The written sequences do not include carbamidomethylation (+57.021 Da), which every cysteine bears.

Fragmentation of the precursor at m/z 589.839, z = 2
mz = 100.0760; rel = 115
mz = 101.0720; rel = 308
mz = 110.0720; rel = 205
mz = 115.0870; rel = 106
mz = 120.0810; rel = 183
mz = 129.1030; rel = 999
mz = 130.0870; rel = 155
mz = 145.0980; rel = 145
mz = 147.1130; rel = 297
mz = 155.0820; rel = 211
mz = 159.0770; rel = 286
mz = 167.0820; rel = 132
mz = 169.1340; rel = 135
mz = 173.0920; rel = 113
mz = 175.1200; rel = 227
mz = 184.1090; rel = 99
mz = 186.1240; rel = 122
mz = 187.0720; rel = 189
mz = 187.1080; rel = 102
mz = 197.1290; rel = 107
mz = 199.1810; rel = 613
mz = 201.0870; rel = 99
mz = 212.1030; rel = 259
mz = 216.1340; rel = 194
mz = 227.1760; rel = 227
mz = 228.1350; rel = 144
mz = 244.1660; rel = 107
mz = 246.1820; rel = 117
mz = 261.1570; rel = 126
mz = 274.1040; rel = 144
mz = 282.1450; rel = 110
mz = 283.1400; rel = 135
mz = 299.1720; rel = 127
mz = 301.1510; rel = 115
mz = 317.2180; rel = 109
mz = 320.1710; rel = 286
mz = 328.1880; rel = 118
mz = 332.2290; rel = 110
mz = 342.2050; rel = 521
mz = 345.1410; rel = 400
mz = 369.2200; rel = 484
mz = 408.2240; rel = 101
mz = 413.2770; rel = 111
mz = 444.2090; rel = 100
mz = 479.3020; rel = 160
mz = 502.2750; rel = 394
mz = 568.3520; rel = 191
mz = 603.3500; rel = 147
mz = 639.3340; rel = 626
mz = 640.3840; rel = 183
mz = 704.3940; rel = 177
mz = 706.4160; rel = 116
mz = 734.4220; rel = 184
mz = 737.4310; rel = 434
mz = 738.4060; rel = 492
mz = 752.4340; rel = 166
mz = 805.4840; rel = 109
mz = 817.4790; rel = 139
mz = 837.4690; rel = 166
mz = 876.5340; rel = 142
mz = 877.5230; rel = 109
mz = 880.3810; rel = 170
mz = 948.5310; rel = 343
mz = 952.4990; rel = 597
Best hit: IIDVVHAQRQ
Conf.: 0.99
Intensity explained: 32%; Backbone bonds with an ion: 5 of 9; From protein: Acetyl-coenzyme A synthetase (acu-5, P16929); Location: 658-667; Species: Neurospora crassa; Residues the ladder does not order: A7-Q10
Peak assignments:
639.3340,y5
199.1810,a2
952.4990,y8
342.2050,b3
738.4060,y6
502.2750,y4
101.0720,imm. Q
320.1710,y5++
227.1760,b2
110.0720,imm. H
837.4690,y7
328.1880,internal IDV

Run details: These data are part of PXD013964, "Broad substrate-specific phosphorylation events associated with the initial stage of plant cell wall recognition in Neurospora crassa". The analysed material came from Neurospora crassa. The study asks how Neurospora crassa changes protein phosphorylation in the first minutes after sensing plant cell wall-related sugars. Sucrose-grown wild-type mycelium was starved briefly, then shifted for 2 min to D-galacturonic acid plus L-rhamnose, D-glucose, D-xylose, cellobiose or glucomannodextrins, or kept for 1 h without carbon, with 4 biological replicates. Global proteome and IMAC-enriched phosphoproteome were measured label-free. Digest: trypsin. The spectra were recorded on Q Exactive.